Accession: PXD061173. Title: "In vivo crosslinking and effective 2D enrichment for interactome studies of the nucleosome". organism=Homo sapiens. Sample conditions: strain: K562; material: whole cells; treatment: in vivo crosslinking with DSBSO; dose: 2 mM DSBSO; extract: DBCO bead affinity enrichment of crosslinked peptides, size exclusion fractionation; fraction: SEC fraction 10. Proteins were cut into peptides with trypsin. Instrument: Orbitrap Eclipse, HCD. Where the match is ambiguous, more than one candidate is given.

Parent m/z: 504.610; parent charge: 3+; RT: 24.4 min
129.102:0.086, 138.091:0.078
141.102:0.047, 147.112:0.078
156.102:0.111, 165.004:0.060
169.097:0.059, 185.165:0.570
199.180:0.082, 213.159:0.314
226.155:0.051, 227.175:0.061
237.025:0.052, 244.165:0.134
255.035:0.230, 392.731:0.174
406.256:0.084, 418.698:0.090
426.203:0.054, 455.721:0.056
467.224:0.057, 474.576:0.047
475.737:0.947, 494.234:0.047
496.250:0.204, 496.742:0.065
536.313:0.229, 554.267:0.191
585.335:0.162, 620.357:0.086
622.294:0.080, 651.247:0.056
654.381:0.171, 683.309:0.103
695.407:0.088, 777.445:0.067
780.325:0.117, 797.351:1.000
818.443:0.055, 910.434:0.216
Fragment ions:
129.102: y1-H2O
138.091: y2²⁺
147.112: y1
494.234: b4
622.294: b5
777.445: y7
Sequence: HQVEQLSSSLKQK (prob. 0.90)
Modified residues: none
Chemical formula: C64H110N20O22
Calculated mass: 1510.8104 Da
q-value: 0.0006
From protein: Nuclear mitotic apparatus protein 1 (NUMA1, Q14980)
Position in protein: 551-563
Observed mass: 1510.808 Da
Order not shown by the fragments: H1-E4, S7-K11